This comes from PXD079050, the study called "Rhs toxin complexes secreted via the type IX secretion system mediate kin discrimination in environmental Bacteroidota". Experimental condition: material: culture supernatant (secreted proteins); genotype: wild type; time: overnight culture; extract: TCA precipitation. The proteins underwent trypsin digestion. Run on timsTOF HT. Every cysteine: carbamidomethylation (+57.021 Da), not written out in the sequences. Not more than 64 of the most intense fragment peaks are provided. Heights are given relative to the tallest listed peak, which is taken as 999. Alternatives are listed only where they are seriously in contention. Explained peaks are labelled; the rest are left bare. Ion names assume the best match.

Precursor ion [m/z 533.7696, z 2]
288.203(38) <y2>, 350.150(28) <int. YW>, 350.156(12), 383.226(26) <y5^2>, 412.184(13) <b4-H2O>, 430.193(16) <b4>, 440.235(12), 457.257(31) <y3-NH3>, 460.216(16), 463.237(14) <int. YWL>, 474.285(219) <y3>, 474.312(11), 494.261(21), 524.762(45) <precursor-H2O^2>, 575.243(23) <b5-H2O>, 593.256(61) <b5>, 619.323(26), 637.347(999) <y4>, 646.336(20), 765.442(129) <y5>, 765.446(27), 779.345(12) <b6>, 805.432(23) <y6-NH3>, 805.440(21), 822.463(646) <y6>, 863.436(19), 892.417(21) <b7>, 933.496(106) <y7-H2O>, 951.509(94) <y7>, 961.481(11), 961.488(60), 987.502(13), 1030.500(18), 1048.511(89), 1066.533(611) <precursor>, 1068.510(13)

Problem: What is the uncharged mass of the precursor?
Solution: 1065.525 Da; that is (m/z − 1.00728) times 2.

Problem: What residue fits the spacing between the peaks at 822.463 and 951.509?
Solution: The residue matching the gap of 129.046 is glutamate (E), residue mass 129.043.

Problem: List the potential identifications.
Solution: DEGKYWLR - very high

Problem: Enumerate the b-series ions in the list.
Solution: b4, b5, b6 and b7.

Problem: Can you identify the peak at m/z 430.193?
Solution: That peak, m/z 430.193, is b4: the first 4 residues (DEGK), charge 1+.